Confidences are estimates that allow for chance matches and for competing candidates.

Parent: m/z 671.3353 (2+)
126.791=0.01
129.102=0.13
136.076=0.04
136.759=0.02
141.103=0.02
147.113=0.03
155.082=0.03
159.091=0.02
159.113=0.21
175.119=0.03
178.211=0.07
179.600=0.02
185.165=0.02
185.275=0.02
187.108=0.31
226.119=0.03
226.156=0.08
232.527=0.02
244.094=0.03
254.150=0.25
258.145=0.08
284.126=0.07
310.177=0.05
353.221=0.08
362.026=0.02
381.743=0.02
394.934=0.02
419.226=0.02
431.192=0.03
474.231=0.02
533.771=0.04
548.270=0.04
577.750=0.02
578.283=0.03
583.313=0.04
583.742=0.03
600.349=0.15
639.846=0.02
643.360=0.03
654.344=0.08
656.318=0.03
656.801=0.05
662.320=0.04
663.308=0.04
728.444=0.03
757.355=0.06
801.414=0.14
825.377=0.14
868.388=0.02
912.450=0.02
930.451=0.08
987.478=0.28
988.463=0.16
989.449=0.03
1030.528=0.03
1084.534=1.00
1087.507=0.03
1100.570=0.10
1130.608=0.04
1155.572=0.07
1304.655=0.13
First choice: SVAPGEFATATYK (confidence 99%)
Chemical formula: C61H92N14O20
Precursor error: -3.9 ppm
Cleavages seen: 9 of 12
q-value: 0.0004
Source protein: protein-glutamine gamma-glutamyltransferase (LOC113493318, A0A7E5VFI1)
Position in protein: 703-715
Taxon: Trichoplusia ni
Order not shown by the fragments: S1-V2, T9-T11
Fragment matches:
- y(1), 147.113
- y(2), 310.177
- y(5), 583.313
- y(6), 654.344
- y(7), 801.414
- y(8), 930.451
- y(9), 987.478
- y(10), 1084.534
- y(11), 1155.572
- y(11)++, 578.283
- b(2), 187.108
- b(3), 258.145
- y(1)-H2O, 129.102
- y(8)-H2O, 912.450
- y(10)-H2O++, 533.771
- a(2), 159.113
- PG internal, 155.082
- APG internal, 226.119
- PGE internal, 284.126
- PGEF internal, 431.192
- imm(Y), 136.076

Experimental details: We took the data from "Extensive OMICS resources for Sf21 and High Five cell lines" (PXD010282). Species listed for the study: Spodoptera frugiperda and Trichoplusia ni. Protein cleavage by trypsin. Note that fragments of known charge are reported as if singly charged.